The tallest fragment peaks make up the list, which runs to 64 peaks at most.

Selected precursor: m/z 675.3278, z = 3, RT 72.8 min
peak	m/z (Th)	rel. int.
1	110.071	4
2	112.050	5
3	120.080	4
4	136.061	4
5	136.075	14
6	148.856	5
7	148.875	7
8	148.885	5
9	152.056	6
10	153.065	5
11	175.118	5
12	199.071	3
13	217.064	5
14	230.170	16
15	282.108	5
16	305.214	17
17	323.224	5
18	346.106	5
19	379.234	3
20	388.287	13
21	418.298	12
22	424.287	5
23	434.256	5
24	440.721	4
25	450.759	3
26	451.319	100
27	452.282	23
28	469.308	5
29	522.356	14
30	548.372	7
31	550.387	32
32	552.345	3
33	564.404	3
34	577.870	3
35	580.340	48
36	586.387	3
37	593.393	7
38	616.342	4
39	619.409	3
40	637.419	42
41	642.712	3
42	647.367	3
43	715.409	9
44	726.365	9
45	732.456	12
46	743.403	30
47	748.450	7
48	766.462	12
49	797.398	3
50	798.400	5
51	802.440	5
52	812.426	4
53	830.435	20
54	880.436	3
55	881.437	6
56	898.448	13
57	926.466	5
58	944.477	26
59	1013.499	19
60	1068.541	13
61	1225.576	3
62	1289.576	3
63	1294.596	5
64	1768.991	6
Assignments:
120.080,immonium F
136.075,immonium Y
305.214,tag ion
424.287,a1
451.319,y1
452.282,b1
550.387,y2
552.345,a2
580.340,b2
619.409,y3-H2O
637.419,y3
715.409,a3
743.403,b3
748.450,y4-H2O
766.462,y4
802.440,a4
812.426,b4-H2O
830.435,b4
926.466,b5-H2O
944.477,b5
1013.499,b6-H3PO4
1289.576,b8-H3PO4
Ranked matches:
1. (+304.21)-FQYSNS(+79.97)M(+15.99)ESVK(+304.21) (confidence 98%)
Modifications: a TMTpro tag on the N-terminus, phosphorylation on S6, oxidation on M7 and a TMTpro tag on K11 | Calculated mass: 2022.9619 Da | Explained intensity: 63% | Protein: SLIT-ROBO Rho GTPase-activating protein 2 (Srgap2, Q91Z67) | Position in protein: 413-423 | Taxon: Mus musculus

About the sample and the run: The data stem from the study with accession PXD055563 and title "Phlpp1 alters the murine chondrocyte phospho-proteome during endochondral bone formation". This one is from Mus musculus. Proteins were subjected to digestion with trypsin. MS used: Orbitrap Fusion Lumos.